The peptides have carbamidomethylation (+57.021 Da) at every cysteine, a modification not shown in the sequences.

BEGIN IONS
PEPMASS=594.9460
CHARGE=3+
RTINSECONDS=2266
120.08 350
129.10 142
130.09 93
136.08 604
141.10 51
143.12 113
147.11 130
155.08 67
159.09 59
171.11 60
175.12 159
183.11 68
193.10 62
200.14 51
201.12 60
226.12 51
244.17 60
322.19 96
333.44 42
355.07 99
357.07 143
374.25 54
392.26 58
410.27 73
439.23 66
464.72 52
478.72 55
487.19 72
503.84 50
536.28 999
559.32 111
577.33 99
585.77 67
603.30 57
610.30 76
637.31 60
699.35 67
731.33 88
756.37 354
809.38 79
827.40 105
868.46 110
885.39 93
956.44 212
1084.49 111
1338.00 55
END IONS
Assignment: FN(+0.98)SHPFPGAAGYPTYR
Certainty: 95%
Modified residues: deamidation on N2 | Elemental formula: C84H111N21O23 | Precursor error: +0.0 ppm | Share of listed intensity explained: 61% | Protein match: Kin of IRRE-like protein 1 (KIRREL1, Q96J84) | Organism: Homo sapiens | Observed mass: 1781.816 Da
Explained peaks:
ion	m/z
imm. F	120.08
imm. Y	136.08
PG internal	155.08
y1	175.12
PGA internal	226.12
y3	439.23
b9++	478.72
b4	487.19
y4	536.28
y5	699.35
b6	731.33
y6	756.37
y15-H2O++	809.38
y7	827.40
b8	885.39
b9	956.44
b11	1084.49

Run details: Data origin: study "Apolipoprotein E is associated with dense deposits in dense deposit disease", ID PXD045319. The sample was obtained from Homo sapiens. Sample details: material: laser-microdissected glomeruli (FFPE kidney biopsy). Proteins were cut into peptides with trypsin.